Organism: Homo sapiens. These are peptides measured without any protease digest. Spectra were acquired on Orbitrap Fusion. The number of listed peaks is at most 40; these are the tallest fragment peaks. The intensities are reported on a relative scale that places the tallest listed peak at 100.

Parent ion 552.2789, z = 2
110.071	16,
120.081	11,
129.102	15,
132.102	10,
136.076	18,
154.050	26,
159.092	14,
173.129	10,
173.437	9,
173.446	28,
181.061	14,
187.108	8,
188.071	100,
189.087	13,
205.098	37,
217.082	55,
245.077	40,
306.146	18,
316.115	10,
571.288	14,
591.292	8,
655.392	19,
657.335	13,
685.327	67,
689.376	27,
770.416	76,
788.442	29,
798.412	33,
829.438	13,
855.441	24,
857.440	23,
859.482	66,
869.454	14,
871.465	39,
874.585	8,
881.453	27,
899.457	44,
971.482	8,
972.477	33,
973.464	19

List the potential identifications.
#1 DEAVRNITW (firm)

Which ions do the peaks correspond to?
- y1, 205.10
- y2, 306.15
- y5, 689.38
- y6, 788.44
- y7, 859.48
- b2, 245.08
- b3, 316.12
- b5, 571.29
- b6, 685.33
- b7, 798.41
- b8, 899.46
- b8-H2O, 881.45
- a2, 217.08
- a6, 657.34
- a7, 770.42
- a8, 871.47
- imm W, 159.09